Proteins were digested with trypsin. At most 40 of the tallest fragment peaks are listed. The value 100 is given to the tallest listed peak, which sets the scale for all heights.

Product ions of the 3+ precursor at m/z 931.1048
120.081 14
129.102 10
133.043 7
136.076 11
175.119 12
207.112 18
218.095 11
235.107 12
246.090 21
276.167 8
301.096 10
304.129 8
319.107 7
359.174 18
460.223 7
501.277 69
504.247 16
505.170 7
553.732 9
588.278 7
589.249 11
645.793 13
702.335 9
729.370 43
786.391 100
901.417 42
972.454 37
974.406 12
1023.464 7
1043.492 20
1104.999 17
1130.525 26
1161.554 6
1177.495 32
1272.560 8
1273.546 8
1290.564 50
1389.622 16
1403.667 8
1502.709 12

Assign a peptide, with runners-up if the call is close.
NMITGAAQM[Oxidation]DGAILVC[Carbamidomethyl]SAANGPMPQTR (very high)

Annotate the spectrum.
175.119 -> y1; 276.167 -> y2; 501.277 -> y4; 729.370 -> y6; 786.391 -> y7; 246.090 -> b2; 359.174 -> b3; 460.223 -> b4; 588.278 -> b6; 1177.495 -> b12; 1403.667 -> b14; 1272.560 -> b13-H2O; 1273.546 -> b13-NH3; 218.095 -> a2; 301.096 -> C[Carbamidomethyl]SA-H2O internal; 319.107 -> C[Carbamidomethyl]SA internal; 133.043 -> imm(C(cam))